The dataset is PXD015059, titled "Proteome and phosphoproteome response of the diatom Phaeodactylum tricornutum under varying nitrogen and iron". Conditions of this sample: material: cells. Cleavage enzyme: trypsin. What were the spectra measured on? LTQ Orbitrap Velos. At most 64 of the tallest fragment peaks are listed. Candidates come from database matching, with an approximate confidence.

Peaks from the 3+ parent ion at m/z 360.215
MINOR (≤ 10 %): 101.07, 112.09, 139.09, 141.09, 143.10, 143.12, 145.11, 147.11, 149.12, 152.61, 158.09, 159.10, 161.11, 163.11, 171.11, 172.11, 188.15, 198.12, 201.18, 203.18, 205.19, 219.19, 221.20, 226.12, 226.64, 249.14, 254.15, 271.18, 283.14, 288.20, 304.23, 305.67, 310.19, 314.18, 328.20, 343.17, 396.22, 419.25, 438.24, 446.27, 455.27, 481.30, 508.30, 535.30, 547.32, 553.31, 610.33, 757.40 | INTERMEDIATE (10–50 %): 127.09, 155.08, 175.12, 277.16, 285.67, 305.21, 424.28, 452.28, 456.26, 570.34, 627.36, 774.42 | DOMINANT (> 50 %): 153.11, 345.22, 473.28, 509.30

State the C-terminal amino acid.
Arginine, R.

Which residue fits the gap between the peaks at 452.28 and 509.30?
Between the peaks lies a gap of 57.02, matching glycine (G), for which the residue mass is 57.02.

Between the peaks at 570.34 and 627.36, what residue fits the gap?
The residue mass of glycine (G) is 57.02, which matches the gap of 57.02.

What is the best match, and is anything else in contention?
[iTRAQ8plex]-FGPQGIR
Confidence in the match: 99%
Other possibilities: n/a

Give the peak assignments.
ion	m/z
imm(Q)	101.07
imm(R-NH3)	112.09
int(GP-CO)	127.09
int(GI-CO)	143.12
int(GP)	155.08
y1-NH3	158.09
int(GI)	171.11
y1	175.12
int(PQ-CO)	198.12
int(PQ)	226.12
y2-NH3	271.18
y5-NH3 2+	277.16
int(GPQ)	283.14
y5 2+	285.67
y2	288.20
y6-NH3 2+	305.67
y6 2+	314.18
y3-NH3	328.20
y3	345.22
int(PQGI)	396.22
a1	424.28
b1	452.28
y4-H2O	455.27
y4-NH3	456.26
y4	473.28
a2	481.30
b2	509.30
y5-NH3	553.31
y5	570.34
y6-NH3	610.33
y6	627.36

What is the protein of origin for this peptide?
Agmatinase (PTTT1_LOCUS35027, A0A8J9X984), residues 86 to 92.

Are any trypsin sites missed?
There are none.